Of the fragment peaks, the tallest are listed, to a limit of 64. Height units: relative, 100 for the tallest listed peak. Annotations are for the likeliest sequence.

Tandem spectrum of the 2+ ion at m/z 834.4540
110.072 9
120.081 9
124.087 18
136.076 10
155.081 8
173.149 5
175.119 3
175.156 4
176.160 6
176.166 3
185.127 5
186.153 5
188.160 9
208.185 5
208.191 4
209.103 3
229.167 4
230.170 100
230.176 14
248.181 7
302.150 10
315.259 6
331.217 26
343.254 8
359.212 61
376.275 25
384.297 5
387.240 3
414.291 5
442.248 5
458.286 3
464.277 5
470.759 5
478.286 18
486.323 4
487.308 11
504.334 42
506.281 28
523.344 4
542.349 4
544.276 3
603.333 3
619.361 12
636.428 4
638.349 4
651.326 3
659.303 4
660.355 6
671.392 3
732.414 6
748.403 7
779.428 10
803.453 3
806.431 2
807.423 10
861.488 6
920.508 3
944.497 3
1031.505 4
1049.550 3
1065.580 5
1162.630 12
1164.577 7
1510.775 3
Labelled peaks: 376.275 (y1), 504.334 (y2), 619.361 (y3), 748.403 (y4), 861.488 (y5), 1065.580 (y7), 1162.630 (y8), 359.212 (b1), 506.281 (b2), 603.333 (b3), 660.355 (b4), 807.423 (b5), 920.508 (b6), 1049.550 (b7), 1164.577 (b8), 486.323 (y2-H2O), 487.308 (y2-NH3), 331.217 (a1), 478.286 (a2), 779.428 (a5), 155.081 (internal-PG), 302.150 (internal-FPG), 544.276 (internal-PGFLE), 659.303 (internal-PGFLEN[Deamidated]), 120.081 (imm. F), 230.170 (cleaved tag)
Matches:
#1 [TMT6plex]-EFPGFLEN[Deamidated]QK[TMT6plex] | 99%
Molecular formula: C72[13C]8H120N14[15N]2O22; Monoisotopic mass: 1666.8972 Da; Precursor mass error: -2.3 ppm; Share of listed intensity explained: 68%; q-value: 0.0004; Protein match: Protein S100-A10 (S100A10, P60903)

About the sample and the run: The sample analysed here came from Homo sapiens. Methanol/chloroform precipitation, urea lysis, LysC/trypsin digestion, C18 SepPak desalting, TMT labelling, pooling, high-pH reversed-phase fractionation (8 fractions); Q Exactive HF. The sample: run type: fraction series; material: cells; fraction: 4. Cleaved with trypsin. Mass spectrometer Q Exactive HF, fragmentation HCD.